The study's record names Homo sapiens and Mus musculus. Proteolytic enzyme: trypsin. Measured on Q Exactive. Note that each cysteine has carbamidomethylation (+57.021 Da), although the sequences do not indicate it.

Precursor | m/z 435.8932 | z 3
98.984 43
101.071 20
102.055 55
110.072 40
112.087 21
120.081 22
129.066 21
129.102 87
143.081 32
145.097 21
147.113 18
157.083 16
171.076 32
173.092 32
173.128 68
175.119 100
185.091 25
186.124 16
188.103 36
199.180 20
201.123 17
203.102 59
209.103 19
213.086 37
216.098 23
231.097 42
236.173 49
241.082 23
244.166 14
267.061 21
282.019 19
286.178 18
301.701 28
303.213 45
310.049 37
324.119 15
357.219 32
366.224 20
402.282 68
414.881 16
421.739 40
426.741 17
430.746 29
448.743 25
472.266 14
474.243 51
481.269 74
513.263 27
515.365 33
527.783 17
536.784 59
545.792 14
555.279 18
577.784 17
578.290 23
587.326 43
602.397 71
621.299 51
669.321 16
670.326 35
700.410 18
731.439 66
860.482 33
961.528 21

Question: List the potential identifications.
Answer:
1. NTETEESLVKR	99%

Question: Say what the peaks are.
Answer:
* 102.055 = imm. E
* 112.087 = imm. R-NH3
* 175.119 = y1
* 188.103 = a2
* 216.098 = b2
* 301.701 = y5²⁺
* 303.213 = y2
* 357.219 = y6-H2O²⁺
* 366.224 = y6²⁺
* 402.282 = y3
* 421.739 = y7-H2O²⁺
* 430.746 = y7²⁺
* 472.266 = y8-H2O²⁺
* 481.269 = y8²⁺
* 515.365 = y4
* 536.784 = y9-H2O²⁺
* 545.792 = y9²⁺
* 602.397 = y5
* 731.439 = y6
* 860.482 = y7
* 961.528 = y8